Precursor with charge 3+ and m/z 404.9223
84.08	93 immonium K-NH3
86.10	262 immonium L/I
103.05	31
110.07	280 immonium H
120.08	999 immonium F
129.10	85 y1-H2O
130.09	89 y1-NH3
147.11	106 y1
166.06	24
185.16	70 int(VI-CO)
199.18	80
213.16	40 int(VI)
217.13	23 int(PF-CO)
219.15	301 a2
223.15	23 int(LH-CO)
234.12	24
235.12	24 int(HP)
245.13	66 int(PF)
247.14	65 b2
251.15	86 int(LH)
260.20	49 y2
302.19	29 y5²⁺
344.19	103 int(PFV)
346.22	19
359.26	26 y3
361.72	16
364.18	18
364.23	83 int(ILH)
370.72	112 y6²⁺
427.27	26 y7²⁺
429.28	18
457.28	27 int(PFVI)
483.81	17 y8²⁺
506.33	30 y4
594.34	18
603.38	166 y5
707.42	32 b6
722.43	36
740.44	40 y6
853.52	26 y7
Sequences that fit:
- FVILHPFVIK | near certain, 99%
Elemental formula: C63H97N13O11 | Calculated monoisotopic mass: 1211.7431 Da | Mass error: +1.7 ppm | Matched intensity: 92% | Cleavages seen: 8 of 9 | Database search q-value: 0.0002 | Source protein: 4-coumarate--CoA ligase (TRIADDRAFT_37979, B3S1W0) | Residues: 70-79

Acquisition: Sampled organism(s): Trichoplax sp. H2. Sample details: material: whole animals. Digestion of the proteins employed trypsin. Fragmentation: HCD; instrument: Q Exactive.